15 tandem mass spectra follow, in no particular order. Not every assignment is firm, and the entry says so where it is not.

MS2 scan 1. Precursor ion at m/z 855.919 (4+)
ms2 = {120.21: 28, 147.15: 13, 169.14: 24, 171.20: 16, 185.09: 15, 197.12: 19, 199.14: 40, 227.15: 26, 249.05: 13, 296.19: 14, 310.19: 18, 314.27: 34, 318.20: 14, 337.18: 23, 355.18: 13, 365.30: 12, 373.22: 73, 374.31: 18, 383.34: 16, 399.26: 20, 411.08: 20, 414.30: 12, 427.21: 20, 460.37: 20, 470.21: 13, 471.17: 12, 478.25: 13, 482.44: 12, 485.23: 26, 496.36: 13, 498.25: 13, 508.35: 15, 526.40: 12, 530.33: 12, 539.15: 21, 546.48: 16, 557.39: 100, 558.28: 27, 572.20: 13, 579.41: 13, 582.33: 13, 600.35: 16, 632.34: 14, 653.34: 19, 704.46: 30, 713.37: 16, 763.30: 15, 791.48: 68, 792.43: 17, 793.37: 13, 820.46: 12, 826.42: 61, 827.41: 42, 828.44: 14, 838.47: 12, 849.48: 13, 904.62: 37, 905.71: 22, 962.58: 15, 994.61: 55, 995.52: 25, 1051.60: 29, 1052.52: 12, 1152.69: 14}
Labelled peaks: none
Putative peptide: unidentified
Precursor neutral mass: 3419.647 Da

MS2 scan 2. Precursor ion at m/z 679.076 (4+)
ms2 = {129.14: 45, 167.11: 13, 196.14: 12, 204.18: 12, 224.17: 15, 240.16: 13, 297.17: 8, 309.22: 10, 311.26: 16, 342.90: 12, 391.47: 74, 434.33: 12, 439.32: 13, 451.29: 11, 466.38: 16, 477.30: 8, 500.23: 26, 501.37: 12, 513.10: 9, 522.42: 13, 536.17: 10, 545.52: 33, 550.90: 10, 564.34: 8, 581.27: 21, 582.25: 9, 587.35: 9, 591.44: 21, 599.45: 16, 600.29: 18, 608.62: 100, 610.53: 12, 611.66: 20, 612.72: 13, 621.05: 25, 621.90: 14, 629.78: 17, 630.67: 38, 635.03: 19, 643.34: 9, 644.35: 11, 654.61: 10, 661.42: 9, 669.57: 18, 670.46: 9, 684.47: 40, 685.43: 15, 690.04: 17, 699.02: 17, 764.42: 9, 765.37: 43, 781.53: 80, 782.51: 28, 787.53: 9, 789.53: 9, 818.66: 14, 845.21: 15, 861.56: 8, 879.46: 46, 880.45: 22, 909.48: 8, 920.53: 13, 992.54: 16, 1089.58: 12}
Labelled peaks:
- y2 +GK, 204.18
- y5 +PAQ, 500.23
- y6 +S, 587.35
- y7 +P, 684.47
- y7^2, 342.90
- y8 +P, 781.53
- y8^2, 391.47
- y9 +K, 909.48
- y13^2, 610.53
- b4, 439.32
- y1-H2O, 129.14
- y8-NH3, 764.42
- b5-NH3, 536.17
- b9-H3PO4, 920.53
- b13-H3PO4^2, 635.03
- b14-H3PO4^2, 699.02
- b15-H2O^2, 787.53
- b17-H3PO4^2, 818.66
- y5 M+1, 501.37
- y7 M+1, 685.43
- y8 M+1, 782.51
Putative peptide: SS[Phospho]PSNRPPDGPGHQPAAAKPPSPAQGK, probability 65%; or S[Phospho]SPSNRPPDGPGHQPAAAKPPSPAQGK, probability 25%; or SSPS[Phospho]NRPPDGPGHQPAAAKPPSPAQGK, probability 10%
Too few site-determining ions to place the modification firmly.
Taxon: Mus musculus
Precursor neutral mass: 2712.275 Da

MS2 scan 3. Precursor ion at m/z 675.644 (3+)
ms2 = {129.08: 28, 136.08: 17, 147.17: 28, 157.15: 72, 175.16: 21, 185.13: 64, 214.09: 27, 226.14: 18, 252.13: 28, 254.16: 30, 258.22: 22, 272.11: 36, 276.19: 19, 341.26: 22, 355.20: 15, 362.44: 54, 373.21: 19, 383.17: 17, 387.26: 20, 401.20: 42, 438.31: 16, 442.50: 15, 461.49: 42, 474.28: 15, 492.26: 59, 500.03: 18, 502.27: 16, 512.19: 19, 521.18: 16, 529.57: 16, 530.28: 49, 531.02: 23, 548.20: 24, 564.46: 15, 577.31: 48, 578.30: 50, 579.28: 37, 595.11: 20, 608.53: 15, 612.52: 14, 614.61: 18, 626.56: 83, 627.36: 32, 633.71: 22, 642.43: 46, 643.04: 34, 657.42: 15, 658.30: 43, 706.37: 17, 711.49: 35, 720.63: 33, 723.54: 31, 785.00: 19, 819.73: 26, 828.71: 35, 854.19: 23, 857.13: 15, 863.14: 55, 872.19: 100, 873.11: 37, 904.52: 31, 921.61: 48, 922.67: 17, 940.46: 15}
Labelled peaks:
- y1 +R, 175.16
- y5, 626.56
- y6 +P, 723.54
- y6^2, 362.44
- y8 +PT, 921.61
- y8^2, 461.49
- y9^2 +H, 530.28
- y11^2 +PQ, 642.43
- y16^3, 614.61
- b2 +SP, 185.13
- y6-NH3, 706.37
- y13-H3PO4^2, 720.63
- y14-H3PO4^2, 785.00
- y16-H3PO4^2, 872.19
- b4-H2O, 341.26
- a2 or y1-H2O, 157.15
- b3-H2O or y2-H2O, 254.16
- y2 or b3, 272.11
- b16-H3PO4^2 or y15-H3PO4^2, 828.71
- precursor-H3PO4^3, 643.04
- y8 M+1, 922.67
Putative peptide: SPSSESS[Phospho]PQHPTPPTRPR, probability 80%; or SPSSES[Phospho]SPQHPTPPTRPR, probability 15%
Too few site-determining ions to place the modification firmly.
Taxon: Mus musculus
Precursor neutral mass: 2023.910 Da

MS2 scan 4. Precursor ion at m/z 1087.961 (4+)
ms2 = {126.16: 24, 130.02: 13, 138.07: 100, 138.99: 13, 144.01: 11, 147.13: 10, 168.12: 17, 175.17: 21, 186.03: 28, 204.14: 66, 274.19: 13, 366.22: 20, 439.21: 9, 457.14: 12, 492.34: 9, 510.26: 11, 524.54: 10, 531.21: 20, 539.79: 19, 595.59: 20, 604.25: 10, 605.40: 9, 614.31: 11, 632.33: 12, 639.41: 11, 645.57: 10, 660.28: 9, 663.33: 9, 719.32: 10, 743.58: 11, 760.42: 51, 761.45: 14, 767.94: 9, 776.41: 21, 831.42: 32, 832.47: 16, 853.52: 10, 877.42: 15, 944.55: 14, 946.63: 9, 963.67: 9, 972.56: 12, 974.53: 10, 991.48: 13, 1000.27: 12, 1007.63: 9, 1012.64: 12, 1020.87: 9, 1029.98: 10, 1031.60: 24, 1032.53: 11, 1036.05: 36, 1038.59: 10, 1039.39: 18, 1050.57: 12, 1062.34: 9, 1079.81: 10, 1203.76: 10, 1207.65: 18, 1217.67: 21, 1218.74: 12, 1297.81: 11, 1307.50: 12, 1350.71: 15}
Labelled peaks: none
Putative peptide: none found
Precursor neutral mass: 4347.815 Da

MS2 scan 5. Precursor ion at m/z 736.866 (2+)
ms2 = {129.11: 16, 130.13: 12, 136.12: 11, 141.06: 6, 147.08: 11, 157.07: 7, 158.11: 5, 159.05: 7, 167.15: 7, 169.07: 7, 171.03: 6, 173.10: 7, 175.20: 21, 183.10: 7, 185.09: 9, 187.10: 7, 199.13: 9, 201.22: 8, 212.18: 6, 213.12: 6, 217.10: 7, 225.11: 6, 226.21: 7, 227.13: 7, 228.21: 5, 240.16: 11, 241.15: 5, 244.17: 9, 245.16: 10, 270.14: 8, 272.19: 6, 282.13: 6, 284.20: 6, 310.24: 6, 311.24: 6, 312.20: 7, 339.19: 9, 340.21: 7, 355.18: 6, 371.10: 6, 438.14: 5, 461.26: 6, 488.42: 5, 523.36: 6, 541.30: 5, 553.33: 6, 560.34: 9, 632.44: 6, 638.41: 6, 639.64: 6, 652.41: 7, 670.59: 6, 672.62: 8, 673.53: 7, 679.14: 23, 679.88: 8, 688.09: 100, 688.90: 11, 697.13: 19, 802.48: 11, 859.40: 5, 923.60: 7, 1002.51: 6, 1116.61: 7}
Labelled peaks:
- y1 +R, 175.20
- y9, 1116.61
- b2 +RL, 270.14
- b5 +SLA, 541.30
- y1-H2O, 157.07
- y10-H3PO4^2, 553.33
- b3-H2O, 339.19
- b5-H2O, 523.36
- b6-H2O, 652.41
- a1, 129.11
- precursor-H3PO4^2, 688.09
Putative peptide: RLSLAES[Phospho]FTNVR, probability 45%; or RLSLAESFT[Phospho]NVR, probability 25%; or RLS[Phospho]LAESFTNVR, probability 20%
Too few site-determining ions to place the modification firmly.
Taxon: Mus musculus
Precursor neutral mass: 1471.717 Da

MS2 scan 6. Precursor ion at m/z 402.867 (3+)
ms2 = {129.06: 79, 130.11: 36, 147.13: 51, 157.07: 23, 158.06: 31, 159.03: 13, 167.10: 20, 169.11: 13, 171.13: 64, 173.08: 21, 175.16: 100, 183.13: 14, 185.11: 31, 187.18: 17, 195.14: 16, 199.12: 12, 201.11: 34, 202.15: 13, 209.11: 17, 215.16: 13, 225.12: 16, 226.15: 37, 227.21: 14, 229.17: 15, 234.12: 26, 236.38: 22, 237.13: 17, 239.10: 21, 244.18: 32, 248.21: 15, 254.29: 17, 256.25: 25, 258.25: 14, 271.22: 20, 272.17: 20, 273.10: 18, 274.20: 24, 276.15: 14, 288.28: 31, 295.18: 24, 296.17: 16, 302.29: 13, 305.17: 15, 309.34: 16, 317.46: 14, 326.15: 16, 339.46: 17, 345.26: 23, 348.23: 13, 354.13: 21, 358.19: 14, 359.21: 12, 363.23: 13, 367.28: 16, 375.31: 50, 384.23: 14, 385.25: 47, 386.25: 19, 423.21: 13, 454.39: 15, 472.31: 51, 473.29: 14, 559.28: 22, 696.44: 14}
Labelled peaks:
- y1 +R, 175.16
- y2 +V, 274.20
- y3 +T, 375.31
- y4 +P, 472.31
- b2 +KP, 226.15
- y3-NH3, 358.19
- b2-NH3, 209.11
- b3-H3PO4, 295.18
- y5 or b5-H2O, 559.28
- y4 M+1, 473.29
Putative peptide: KPS[Phospho]PSASPTVR, probability 60%; or KPSPS[Phospho]ASPTVR, probability 20%; or KPSPSAS[Phospho]PTVR, probability 15%
Too few site-determining ions to place the modification firmly.
Taxon: Mus musculus
Precursor neutral mass: 1205.579 Da

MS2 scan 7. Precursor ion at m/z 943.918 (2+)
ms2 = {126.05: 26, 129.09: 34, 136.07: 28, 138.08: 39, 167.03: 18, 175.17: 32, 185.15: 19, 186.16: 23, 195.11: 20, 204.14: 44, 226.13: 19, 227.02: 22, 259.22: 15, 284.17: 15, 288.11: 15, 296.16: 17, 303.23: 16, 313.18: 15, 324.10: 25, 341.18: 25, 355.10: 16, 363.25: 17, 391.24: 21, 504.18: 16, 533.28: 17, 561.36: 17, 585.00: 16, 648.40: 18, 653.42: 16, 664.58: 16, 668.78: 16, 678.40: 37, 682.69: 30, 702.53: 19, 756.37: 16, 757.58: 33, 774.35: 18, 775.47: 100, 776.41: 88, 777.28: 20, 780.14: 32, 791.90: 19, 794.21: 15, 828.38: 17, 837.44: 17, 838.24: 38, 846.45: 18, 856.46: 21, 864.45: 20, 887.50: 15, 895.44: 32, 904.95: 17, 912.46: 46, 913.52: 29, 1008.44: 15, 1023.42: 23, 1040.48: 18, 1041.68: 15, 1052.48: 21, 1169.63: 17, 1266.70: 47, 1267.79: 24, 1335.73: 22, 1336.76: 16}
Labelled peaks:
- y1 +R, 175.17
- y3 +SE, 391.24
- y4 +L, 504.18
- y6 +SS, 678.40
- y7 +P, 775.47
- y8 +H, 912.46
- y9 +Q, 1040.48
- y10 +E, 1169.63
- y11 +P, 1266.70
- y14^2 +QLS[Phospho], 838.24
- b3 +DPQ, 341.18
- y12-H3PO4, 1335.73
- b2-H2O, 195.11
- b3-NH3, 324.10
- a2, 185.15
- a3, 313.18
- y8 M+1, 913.52
- y11 M+1, 1267.79
- y12-H3PO4 M+1, 1336.76
Putative peptide: DPQLS[Phospho]PEQHPSSLSER, probability 99%
Calculated monoisotopic mass: 1885.8207 Da
Taxon: Mus musculus
Precursor neutral mass: 1885.821 Da
Order not shown by the fragments: D1-P2, L4-S5, S14-E15

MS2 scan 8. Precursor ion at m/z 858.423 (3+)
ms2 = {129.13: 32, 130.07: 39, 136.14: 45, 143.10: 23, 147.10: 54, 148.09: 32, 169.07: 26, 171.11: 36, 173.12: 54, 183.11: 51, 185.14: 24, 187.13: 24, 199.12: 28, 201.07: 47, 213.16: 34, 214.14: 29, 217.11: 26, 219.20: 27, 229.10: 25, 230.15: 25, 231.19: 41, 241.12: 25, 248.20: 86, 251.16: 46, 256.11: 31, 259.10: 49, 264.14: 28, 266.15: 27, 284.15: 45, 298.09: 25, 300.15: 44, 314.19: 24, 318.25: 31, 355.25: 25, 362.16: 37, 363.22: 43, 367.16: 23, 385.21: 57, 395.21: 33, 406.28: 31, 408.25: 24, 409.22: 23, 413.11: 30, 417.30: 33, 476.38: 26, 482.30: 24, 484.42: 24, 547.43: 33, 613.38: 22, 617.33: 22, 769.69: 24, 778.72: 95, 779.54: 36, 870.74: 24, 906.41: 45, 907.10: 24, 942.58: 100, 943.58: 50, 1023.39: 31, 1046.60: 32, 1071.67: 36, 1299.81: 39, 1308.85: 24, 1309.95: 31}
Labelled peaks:
- y1 +K, 147.10
- y2 +T, 248.20
- y3 +D, 363.22
- y4 +L, 476.38
- y5 +A, 547.43
- y11^2, 617.33
- y14^2 +PIL, 778.72
- y16^3 +S[Phospho]D, 613.38
- b2 +EA, 201.07
- y1-H2O, 129.13
- y14-H2O^2, 769.69
- b2-H2O, 183.11
- b3-H2O, 284.15
- b4-H2O, 413.11
- a2, 173.12
- y16-H3PO4^2 or b15-H2O^2, 870.74
- Imm-Y, 136.14
Putative peptide: EATESFAS[Phospho]DPILYRPVAVALDTK, probability 90%; or EATES[Phospho]FASDPILYRPVAVALDTK, probability 5%
Too few site-determining ions to place the modification firmly.
Calculated monoisotopic mass: 2572.2462 Da
Taxon: Mus musculus
Precursor neutral mass: 2572.247 Da
Order not shown by the fragments: E1-A2, T3-A7, S8-D9, P10-L12, Y13-V18

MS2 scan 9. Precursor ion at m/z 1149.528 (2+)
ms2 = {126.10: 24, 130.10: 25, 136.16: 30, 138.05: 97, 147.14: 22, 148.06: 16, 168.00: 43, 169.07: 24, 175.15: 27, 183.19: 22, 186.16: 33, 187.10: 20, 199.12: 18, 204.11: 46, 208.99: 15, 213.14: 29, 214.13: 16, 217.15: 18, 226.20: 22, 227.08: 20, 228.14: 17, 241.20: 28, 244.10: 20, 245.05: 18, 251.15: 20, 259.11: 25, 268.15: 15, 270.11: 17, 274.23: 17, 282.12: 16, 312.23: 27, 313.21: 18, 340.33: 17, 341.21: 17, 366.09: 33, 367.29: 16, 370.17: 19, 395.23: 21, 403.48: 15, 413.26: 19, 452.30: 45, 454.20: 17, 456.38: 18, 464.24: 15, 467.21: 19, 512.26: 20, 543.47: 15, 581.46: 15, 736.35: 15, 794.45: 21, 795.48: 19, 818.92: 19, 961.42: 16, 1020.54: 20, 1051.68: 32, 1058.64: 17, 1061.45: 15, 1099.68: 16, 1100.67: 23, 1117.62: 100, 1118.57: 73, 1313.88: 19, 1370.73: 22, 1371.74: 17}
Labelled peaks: none
Putative peptide: unidentified
Precursor neutral mass: 2297.041 Da

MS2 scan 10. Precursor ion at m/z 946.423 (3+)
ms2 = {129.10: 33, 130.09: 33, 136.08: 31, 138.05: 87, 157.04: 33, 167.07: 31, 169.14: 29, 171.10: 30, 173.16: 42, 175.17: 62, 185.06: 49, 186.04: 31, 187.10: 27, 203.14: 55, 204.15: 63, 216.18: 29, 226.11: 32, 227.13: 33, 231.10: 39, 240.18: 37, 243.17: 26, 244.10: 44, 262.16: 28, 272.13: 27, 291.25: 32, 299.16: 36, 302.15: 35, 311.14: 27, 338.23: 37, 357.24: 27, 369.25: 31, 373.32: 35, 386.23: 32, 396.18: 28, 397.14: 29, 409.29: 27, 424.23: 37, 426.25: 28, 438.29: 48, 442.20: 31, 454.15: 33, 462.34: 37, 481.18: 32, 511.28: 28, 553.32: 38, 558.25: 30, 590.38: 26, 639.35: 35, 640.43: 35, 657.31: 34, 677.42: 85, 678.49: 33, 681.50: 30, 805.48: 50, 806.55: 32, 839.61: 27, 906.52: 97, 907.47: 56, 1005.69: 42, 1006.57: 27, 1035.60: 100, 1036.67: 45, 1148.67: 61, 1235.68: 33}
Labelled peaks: none
Putative peptide: none found
Precursor neutral mass: 2836.247 Da

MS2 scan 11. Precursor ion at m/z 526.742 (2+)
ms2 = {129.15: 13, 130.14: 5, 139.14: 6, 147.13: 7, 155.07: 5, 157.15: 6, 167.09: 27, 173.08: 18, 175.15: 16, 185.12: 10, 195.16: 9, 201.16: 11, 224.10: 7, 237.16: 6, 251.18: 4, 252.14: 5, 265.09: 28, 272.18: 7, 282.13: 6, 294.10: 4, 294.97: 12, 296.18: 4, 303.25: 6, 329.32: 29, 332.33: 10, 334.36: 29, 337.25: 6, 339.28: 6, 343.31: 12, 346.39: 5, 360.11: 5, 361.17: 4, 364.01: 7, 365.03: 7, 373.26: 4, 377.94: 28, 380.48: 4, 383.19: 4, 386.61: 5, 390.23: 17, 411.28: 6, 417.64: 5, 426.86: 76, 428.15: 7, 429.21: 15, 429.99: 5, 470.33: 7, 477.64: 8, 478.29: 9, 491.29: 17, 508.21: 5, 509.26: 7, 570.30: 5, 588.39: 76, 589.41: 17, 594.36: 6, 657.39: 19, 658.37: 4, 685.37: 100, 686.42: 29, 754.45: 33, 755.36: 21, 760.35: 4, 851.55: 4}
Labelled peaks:
- y1 +R, 175.15
- y2 +Q, 303.25
- y3 +S, 390.23
- y4 +T, 491.29
- y5 +P, 588.39
- y5^2, 294.97
- y6 +S[Phospho], 755.36
- y7^2 +P, 426.86
- y8^2 +S, 470.33
- b2 +LS, 201.16
- y1-H2O, 157.15
- y3-NH3, 373.26
- y5-H2O, 570.30
- y6-H3PO4, 657.39
- y6-H3PO4^2, 329.32
- y7-H3PO4, 754.45
- a2, 173.08
- y5 M+1, 589.41
- y6-H3PO4 M+1, 658.37
Putative peptide: LSPS[Phospho]PTSQR, probability 98%
Calculated monoisotopic mass: 1051.4699 Da
Taxon: Mus musculus
Precursor neutral mass: 1051.469 Da
Order not shown by the fragments: none

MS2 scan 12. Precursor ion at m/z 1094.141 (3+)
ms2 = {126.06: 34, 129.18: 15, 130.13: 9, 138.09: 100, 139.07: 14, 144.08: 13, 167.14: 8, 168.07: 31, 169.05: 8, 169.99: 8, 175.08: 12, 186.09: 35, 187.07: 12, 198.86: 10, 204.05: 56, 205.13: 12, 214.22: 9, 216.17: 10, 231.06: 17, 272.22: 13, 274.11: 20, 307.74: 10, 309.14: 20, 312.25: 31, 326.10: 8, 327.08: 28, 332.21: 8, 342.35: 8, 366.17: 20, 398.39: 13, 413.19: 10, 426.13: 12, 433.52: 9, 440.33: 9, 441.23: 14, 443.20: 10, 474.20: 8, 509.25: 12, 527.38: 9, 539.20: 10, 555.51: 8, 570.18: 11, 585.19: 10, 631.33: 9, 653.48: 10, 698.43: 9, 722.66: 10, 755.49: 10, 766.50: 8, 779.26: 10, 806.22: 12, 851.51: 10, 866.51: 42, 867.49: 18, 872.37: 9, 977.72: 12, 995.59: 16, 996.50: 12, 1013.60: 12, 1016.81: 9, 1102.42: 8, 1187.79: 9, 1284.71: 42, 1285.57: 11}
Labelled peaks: none
Putative peptide: unidentified
Precursor neutral mass: 3279.401 Da

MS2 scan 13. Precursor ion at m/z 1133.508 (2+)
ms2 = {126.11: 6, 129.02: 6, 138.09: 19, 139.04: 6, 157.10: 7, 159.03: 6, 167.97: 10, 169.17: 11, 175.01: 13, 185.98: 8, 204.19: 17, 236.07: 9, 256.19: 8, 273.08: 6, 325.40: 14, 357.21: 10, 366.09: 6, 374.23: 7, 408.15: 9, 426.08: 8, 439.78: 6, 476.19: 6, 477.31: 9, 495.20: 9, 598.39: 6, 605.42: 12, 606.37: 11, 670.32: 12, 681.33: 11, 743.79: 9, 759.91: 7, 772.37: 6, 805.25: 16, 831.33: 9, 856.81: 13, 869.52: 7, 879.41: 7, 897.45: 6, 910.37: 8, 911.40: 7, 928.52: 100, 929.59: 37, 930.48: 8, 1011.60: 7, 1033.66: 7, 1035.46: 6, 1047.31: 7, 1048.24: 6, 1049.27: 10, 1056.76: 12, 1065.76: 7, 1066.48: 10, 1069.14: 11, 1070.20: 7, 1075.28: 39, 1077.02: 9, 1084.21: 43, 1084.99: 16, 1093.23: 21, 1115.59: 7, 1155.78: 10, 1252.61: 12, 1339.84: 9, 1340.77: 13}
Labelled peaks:
- y1 +R, 175.01
- y4 +GAA, 374.23
- y7 +GSS, 605.42
- y9 +PE, 831.33
- y10 +P, 928.52
- y11 +K, 1056.76
- y12 +V, 1155.78
- y13 +P, 1252.61
- y14 +S, 1339.84
- y14^2, 670.32
- y17^2 +PGD, 805.25
- y1-H2O, 157.10
- y4-NH3, 357.21
- y10-H2O, 910.37
- b2-H3PO4, 169.17
- b3-H3PO4, 256.19
- b19-H3PO4^2, 897.45
- precursor-H3PO4^2, 1084.21
- y10 M+1, 929.59
Putative peptide: S[Phospho]VSESSPGDSPVKPPEGSSGAAR at M+1, probability 60%; or SVSESS[Phospho]PGDSPVKPPEGSSGAAR at M+1, probability 20%; or SVS[Phospho]ESSPGDSPVKPPEGSSGAAR at M+1, probability 10%; or SVSES[Phospho]SPGDSPVKPPEGSSGAAR at M+1, probability 5%
Too few site-determining ions to place the modification firmly.
Taxon: Mus musculus
Precursor neutral mass: 2265.001 Da (M+1 peak)

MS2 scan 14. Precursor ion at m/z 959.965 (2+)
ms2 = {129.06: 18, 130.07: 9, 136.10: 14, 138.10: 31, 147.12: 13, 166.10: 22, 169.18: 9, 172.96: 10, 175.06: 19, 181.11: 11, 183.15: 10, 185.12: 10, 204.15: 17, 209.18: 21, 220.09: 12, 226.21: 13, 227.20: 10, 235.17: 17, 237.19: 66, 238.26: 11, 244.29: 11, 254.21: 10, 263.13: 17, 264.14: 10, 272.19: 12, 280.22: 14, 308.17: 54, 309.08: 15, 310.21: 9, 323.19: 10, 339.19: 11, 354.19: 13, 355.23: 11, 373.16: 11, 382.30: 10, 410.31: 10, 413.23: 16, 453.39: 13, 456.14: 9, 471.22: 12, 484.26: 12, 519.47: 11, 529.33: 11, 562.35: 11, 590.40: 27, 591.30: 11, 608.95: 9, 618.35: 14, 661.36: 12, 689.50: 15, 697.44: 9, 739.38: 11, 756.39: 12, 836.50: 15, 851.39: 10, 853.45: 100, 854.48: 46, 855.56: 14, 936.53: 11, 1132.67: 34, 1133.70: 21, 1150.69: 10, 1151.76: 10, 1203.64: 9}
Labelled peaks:
- y1 +R, 175.06
- y6, 562.35
- y8 +PP, 756.39
- y9 +P, 853.45
- b2 +VH, 237.19
- b3 +A, 308.17
- b4 +Y, 471.22
- b5 +F, 618.35
- b6 +A, 689.50
- y8-NH3, 739.38
- y9-NH3, 836.50
- y10-H3PO4, 936.53
- y12-H3PO4, 1132.67
- y13-H3PO4, 1203.64
- a2, 209.18
- a3, 280.22
- a5, 590.40
- a6, 661.36
- Imm-Y, 136.10
- y9 M+1, 854.48
Putative peptide: VHAYFAPVT[Phospho]PPPSVGGSR, probability 99%
Calculated monoisotopic mass: 1917.9138 Da
Taxon: Mus musculus
Precursor neutral mass: 1917.915 Da
Order not shown by the fragments: V1-H2, P7-T9, S13-S17

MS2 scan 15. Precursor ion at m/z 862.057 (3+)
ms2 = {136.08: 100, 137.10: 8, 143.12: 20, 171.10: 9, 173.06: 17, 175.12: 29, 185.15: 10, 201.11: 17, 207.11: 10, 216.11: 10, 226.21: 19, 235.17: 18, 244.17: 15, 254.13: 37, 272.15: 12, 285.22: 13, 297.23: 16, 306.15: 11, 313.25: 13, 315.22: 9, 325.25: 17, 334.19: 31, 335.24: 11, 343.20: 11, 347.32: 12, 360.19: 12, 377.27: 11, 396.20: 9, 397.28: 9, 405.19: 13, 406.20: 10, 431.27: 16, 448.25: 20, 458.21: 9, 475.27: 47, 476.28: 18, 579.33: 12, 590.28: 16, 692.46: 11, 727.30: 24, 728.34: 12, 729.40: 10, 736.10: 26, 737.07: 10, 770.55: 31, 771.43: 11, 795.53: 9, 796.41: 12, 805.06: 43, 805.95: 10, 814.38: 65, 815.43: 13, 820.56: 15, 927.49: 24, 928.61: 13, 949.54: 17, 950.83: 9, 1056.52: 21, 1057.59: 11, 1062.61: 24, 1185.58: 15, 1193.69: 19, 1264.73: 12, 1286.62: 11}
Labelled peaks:
- y1 +R, 175.12
- y3 +GD, 347.32
- y4 +Q, 475.27
- y5 +D, 590.28
- y6 +H, 727.30
- y7 +S, 814.38
- y8 +L, 927.49
- y9 +E, 1056.52
- y10 +E, 1185.58
- y11 +T, 1286.62
- y13^2 +PS, 736.10
- b2 +GL, 171.10
- b3 +Y, 334.19
- b4 +A, 405.19
- y2-H2O, 272.15
- y7-H2O, 796.41
- y14-H3PO4^2, 770.55
- b16-H2O^2, 820.56
- a2, 143.12
- a3, 306.15
- a4, 377.27
- a5, 448.25
- y4-NH3 or b5-H2O, 458.21
- Imm-Y, 136.08
- y6 M+1, 728.34
- y7 M+1, 815.43
- y8 M+1, 928.61
- y9 M+1, 1057.59
Putative peptide: GLYAAATVISS[Phospho]PSTEELSHDQGDR, probability 75%; or GLYAAAT[Phospho]VISSPSTEELSHDQGDR, probability 15%; or GLYAAATVIS[Phospho]SPSTEELSHDQGDR, probability 5%
Too few site-determining ions to place the modification firmly.
Taxon: Mus musculus
Precursor neutral mass: 2583.149 Da

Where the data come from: Sample origin: Mus musculus. Instrument used: Orbitrap Fusion Lumos. Expect fragment mass errors of up to 0.5 m/z.